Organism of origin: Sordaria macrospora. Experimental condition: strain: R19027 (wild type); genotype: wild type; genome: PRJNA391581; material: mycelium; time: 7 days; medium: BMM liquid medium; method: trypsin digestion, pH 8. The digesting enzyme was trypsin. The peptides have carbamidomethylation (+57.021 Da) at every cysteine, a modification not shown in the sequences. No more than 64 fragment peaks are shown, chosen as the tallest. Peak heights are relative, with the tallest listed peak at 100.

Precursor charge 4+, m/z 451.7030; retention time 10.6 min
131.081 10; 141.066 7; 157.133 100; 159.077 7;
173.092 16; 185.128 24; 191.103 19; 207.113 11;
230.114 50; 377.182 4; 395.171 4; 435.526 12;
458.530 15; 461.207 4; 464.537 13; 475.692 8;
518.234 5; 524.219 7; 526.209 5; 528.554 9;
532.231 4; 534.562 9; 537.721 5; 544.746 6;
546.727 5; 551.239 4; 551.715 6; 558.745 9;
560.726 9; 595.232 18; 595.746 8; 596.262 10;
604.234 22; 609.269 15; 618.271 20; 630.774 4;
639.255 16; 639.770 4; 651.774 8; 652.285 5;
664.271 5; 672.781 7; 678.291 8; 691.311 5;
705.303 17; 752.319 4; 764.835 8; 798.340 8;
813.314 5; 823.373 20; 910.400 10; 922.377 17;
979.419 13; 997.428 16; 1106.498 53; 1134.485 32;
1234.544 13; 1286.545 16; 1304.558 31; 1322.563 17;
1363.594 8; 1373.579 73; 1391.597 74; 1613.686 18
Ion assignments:
m/z 191.10: y2
m/z 185.13: b2
m/z 823.37: b7
m/z 910.40: b8
m/z 997.43: b9
m/z 1134.49: b10
m/z 618.27: b11(2+)
m/z 1322.56: b12
m/z 705.30: b13(2+)
m/z 1613.69: b15
m/z 173.09: y2-H2O
m/z 230.11: y3-H2O
m/z 377.18: y4-H2O
m/z 551.24: y6-H2O
m/z 652.29: y7-H2O
m/z 691.31: b6-NH3
m/z 979.42: b9-H2O
m/z 558.75: b10-H2O(2+)
m/z 609.27: b11-H2O(2+)
m/z 1304.56: b12-H2O
m/z 1391.60: b13-H2O
m/z 798.34: b15-H2O(2+)
m/z 157.13: a2
m/z 1106.50: a10
m/z 131.08: int. GT-CO
m/z 141.07: int. GT-H2O
m/z 159.08: int. GT
m/z 524.22: int. DDRH
Candidates: {"ALDDRHDSSHTSSFGTA": 0.99}
Mods: none; Chemical formula: C73H110N24O30; Intensity explained: 61%; Bonds covered: 9 of 16; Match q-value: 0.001; Taxon: Sordaria macrospora; Observed mass: 1802.783 Da; Cleavage: one end was not made by the enzyme; Order not fixed by the main ion series: A1-L2, D3-D7, F14-G15, T16-A17